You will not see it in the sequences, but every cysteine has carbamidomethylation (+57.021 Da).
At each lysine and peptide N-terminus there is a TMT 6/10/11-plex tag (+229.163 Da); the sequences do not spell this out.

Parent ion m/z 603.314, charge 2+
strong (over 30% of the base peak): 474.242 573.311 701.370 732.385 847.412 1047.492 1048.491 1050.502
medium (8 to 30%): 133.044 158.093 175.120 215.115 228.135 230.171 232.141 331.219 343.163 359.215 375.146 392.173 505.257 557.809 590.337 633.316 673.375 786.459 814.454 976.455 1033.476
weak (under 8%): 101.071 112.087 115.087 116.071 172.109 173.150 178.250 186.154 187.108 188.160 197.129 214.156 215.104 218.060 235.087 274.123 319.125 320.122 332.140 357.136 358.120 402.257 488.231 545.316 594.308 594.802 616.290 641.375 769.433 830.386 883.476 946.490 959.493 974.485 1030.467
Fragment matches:
y1+ +R: 175.120
y2+ +G: 232.141
y3+ +C: 392.173
y4+ +I: 505.257
y5+ +Q: 633.316
y6+ +V: 732.385
y7+ +D: 847.412
b1+ +E: 359.215
b2+ +D: 474.242
b3+ +V: 573.311
b4+ +Q: 701.370
b5+ +I: 814.454
b6+ +C: 974.485
y1-NH3+: 158.093
y2-NH3+: 215.115
y3-NH3+: 375.146
y4-NH3+: 488.231
y5-NH3+: 616.290
y7-NH3+: 830.386
a1+: 331.219
a3+: 545.316
a4+: 673.375
a5+: 786.459
a6+: 946.490
precursor-H2O++: 594.308
precursor-NH3++: 594.802
int(DV-CO): 187.108
int(DV): 215.104
int(CG): 218.060
int(VQ): 228.135
int(IC): 274.123
int(DVQ): 343.163
Imm-Q: 101.071
Imm-R-NH3: 112.087
Imm-C(cam): 133.044
whole tag: 230.171
Proposed sequence: EDVQICGR [near certain]
Theoretical neutral mass: 1204.6073 Da; Intensity explained: 69%; Bonds covered: 7 of 7; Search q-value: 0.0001; Organism: Desulfitobacterium hafniense; Measured neutral mass: 1204.613 Da; Residues whose order the peaks leave open: none

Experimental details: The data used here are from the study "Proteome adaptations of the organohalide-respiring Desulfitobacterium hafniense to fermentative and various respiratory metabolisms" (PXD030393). Species of origin: Desulfitobacterium hafniense DCB-2. Sample details: strain: DCB-2; material: cells; extract: OFF-Gel peptide fraction; fraction: 01. Proteolytic enzyme: trypsin. Which instrument and fragmentation? Orbitrap Fusion Lumos and HCD.